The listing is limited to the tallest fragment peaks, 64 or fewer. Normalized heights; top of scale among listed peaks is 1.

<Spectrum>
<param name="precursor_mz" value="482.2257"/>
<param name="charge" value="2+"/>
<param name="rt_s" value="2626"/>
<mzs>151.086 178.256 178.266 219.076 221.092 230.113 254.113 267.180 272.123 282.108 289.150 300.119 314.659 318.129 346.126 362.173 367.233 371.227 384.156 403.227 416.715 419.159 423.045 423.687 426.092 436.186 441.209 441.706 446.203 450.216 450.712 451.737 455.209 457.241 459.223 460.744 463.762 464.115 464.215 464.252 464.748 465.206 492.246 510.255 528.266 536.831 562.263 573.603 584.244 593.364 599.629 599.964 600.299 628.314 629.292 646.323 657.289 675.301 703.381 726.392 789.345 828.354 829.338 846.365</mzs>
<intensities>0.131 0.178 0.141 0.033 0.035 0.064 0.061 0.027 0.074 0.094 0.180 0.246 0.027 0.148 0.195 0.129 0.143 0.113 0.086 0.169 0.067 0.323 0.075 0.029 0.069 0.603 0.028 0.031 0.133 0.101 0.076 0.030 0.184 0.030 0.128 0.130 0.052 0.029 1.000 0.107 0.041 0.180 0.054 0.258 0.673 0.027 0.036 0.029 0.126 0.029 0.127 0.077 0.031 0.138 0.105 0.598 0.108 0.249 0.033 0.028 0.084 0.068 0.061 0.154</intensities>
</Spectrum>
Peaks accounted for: y3 at 289.150 | y4 at 436.186 | y6 at 646.323 | b3 at 318.129 | b5 at 528.266 | b6 at 675.301 | b7 at 789.345 | b8 at 846.365 | y3-NH3 at 272.123 | y4-NH3 at 419.159 | y6-NH3 at 629.292 | b3-H2O at 300.119 | b5-H2O at 510.255 | b6-H2O at 657.289 | b8-H2O at 828.354 | b8-NH3 at 829.338
Sequence: ESTPIM[Oxidation]NGV
Estimated confidence: 99%
Not ruled out: none found
PTMs: oxidation on M6
Calculated monoisotopic mass: 962.4379 Da
Precursor error: -1.1 ppm
Cleavages seen: 5 of 8
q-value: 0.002
Source protein: BAR/IMD domain-containing adapter protein 2 (BAIAP2, Q9UQB8)
Location: 294-302
Taxon: Homo sapiens
Observed mass: 962.437 Da
Order not shown by the fragments: E1-T3, P4-I5

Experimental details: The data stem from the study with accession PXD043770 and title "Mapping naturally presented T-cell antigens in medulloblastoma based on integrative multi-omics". Derived from Homo sapiens. Conditions of this sample: material: brain tumor tissue; clinical group: medulloblastoma; extract: HLA class I immunoprecipitation (W6/32). Digestion protocol: none (no protease). Spectra were acquired by CID fragmentation; the instrument was Orbitrap Fusion Lumos.